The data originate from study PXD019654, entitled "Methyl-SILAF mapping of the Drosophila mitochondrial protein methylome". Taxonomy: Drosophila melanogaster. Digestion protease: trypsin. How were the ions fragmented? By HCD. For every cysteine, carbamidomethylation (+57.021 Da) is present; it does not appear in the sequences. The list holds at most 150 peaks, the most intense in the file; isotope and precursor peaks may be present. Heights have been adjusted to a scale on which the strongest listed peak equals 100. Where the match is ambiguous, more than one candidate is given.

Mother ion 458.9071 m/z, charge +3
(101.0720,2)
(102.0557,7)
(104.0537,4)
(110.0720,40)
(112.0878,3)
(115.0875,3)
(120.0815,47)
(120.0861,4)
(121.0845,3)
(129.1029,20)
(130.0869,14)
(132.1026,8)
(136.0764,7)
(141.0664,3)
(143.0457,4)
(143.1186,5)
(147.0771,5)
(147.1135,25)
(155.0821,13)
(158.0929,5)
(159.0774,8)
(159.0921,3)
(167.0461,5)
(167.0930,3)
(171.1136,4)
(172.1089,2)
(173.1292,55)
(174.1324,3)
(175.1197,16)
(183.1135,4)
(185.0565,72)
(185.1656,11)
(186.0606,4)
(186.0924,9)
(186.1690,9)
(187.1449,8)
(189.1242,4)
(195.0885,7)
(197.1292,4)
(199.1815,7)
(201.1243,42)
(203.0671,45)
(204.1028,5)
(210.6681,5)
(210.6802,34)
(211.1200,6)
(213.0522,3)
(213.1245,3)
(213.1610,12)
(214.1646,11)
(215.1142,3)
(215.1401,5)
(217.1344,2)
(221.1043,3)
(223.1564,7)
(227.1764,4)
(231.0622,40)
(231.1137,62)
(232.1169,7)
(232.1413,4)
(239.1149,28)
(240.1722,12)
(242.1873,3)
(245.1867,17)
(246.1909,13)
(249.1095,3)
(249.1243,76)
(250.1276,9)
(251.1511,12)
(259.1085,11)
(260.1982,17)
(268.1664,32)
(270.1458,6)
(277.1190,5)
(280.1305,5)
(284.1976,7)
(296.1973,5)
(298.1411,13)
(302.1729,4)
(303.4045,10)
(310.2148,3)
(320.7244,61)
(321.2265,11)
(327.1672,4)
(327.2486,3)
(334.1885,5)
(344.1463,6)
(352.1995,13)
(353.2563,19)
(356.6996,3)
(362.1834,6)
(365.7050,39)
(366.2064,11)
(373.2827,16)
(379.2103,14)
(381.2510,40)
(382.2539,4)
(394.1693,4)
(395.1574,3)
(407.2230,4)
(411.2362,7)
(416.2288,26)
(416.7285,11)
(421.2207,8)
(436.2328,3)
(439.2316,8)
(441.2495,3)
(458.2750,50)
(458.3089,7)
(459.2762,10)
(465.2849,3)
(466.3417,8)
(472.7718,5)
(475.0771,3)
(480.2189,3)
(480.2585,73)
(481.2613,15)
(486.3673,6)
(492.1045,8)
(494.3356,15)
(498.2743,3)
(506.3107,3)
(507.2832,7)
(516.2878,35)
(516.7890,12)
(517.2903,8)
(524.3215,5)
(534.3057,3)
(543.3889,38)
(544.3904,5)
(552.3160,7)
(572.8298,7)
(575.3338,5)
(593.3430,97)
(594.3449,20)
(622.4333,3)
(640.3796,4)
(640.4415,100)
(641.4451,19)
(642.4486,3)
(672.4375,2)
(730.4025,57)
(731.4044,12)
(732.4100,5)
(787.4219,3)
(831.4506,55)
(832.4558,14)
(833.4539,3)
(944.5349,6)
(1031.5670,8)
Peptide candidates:
#1 DDISLTHLTFGR - 99%
Mods: none; Molecular formula: C60H95N17O20; Calculated monoisotopic mass: 1373.6939 Da; Bonds covered: 10 of 11; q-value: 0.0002; Protein match: Prohibitin 1 (Phb1, P24156); Species: Drosophila melanogaster; Observed mass: 1373.699 Da; Stretches of unproven order: none
Labelled peaks: {"175.1197": "y(1)", "232.1413": "y(2)", "379.2103": "y(3)", "480.2585": "y(4)", "593.3430": "y(5)", "730.4025": "y(6)", "365.7050": "y(6)++", "831.4506": "y(7)", "416.2288": "y(7)++", "944.5349": "y(8)", "472.7718": "y(8)++", "1031.5670": "y(9)", "516.2878": "y(9)++", "572.8298": "y(10)++", "231.0622": "b(2)", "344.1463": "b(3)", "158.0929": "y(1)-NH3", "215.1142": "y(2)-NH3", "362.1834": "y(3)-NH3", "575.3338": "y(5)-H2O", "356.6996": "y(6)-H2O++", "407.2230": "y(7)-H2O++", "507.2832": "y(9)-H2O++", "213.0522": "b(2)-H2O", "203.0671": "a(2)", "302.1729": "SLT internal", "334.1885": "LTH-H2O internal", "352.1995": "LTH internal", "439.2316": "SLTH internal", "465.2849": "LTHL internal", "110.0720": "H immonium", "112.0878": "R-NH3 immonium", "120.0815": "F immonium", "121.0845": "F immonium 13C", "366.2064": "y(6)++ 13C", "416.7285": "y(7)++ 13C", "481.2613": "y(4) 13C", "516.7890": "y(9)++ 13C", "517.2903": "y(9)++ 13C2", "594.3449": "y(5) 13C", "731.4044": "y(6) 13C", "732.4100": "y(6) 13C2", "832.4558": "y(7) 13C", "833.4539": "y(7) 13C2"}